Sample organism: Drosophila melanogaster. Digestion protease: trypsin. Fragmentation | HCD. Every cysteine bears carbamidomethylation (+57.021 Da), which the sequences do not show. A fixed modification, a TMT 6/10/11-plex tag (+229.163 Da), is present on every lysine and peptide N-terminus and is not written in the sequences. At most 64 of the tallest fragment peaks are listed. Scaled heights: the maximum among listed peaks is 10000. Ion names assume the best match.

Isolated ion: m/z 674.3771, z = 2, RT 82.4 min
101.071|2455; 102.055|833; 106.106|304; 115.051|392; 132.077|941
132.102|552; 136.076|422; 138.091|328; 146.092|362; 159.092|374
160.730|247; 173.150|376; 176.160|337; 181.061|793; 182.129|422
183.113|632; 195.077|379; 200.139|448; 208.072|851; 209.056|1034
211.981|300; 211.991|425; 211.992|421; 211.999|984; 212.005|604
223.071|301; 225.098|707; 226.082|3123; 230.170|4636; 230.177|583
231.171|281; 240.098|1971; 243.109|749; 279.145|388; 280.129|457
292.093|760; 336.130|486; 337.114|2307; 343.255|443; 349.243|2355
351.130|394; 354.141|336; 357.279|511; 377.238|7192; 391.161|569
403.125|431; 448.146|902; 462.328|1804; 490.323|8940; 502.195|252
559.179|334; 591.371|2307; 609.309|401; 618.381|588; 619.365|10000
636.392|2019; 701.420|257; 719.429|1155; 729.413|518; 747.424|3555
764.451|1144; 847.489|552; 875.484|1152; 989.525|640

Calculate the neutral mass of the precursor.
Result 1346.740 Da; calc: (m/z − 1.00728) × 2.

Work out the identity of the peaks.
{"immonium Q": 101.071, "immonium E": 102.055, "y1": 132.102, "cleaved tag": 230.170, "y2": 231.171, "internal QN": 243.109, "a1": 349.243, "b1": 377.238, "a2": 462.328, "b2": 490.323, "a3": 591.371, "b3": 619.365, "a4": 719.429, "b4-H2O": 729.413, "b4": 747.424, "a5": 847.489, "b5": 875.484, "b6": 989.525}

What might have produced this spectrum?
FLEQQNQVL
Chance of being right: 0.99

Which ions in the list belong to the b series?
b1, b2, b3, b4, b5 and b6.

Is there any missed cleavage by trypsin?
None present.

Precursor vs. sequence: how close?
From the calculated m/z, 674.3771, an error of 0.0 ppm follows.

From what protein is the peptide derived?
Keratin, type II cytoskeletal 2 epidermal (KRT2, P35908, Homo sapiens), residues 198 to 206; number of other genes with the same peptide: 1.